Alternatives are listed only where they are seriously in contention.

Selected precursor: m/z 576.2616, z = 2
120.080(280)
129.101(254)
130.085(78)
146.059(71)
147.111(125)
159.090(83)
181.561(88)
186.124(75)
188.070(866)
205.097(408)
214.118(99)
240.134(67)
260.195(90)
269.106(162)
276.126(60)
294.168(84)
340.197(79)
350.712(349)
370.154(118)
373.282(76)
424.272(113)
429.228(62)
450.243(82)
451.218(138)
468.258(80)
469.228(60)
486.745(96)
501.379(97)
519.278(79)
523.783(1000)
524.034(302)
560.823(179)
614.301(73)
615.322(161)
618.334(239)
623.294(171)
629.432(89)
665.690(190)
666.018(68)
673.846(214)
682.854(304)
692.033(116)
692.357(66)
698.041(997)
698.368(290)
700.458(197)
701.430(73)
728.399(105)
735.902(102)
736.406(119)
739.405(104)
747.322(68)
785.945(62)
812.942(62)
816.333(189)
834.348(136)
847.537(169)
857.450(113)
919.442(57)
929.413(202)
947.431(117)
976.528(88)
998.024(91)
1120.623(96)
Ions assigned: 205.097: y1, 269.106: b2, 370.154: b3, 469.228: b4, 747.322: b6, 834.348: b7, 947.431: b8, 451.218: b4-H2O, 816.333: b7-H2O, 929.413: b8-H2O, 919.442: a8, 159.090: imm(W)
Sequence: MHTVYDSIW
Est. probability: 99%
Modifications: none | Theoretical neutral mass: 1150.5117 Da | Explained intensity: 16% | Bond coverage: 6 of 8 | Protein match: Mammaglobin-B (SCGB2A1, O75556) | Protein positions: 81-89 | Species: Homo sapiens | Residues the ladder does not order: M1-H2, Y5-D6

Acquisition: organism=Homo sapiens. Experimental condition: material: tear fluid; extract: endogenous peptides (10 kDa filtrate). Digestion: none; peptides measured without protease treatment. Mass spectrometer Orbitrap Eclipse, fragmentation HCD.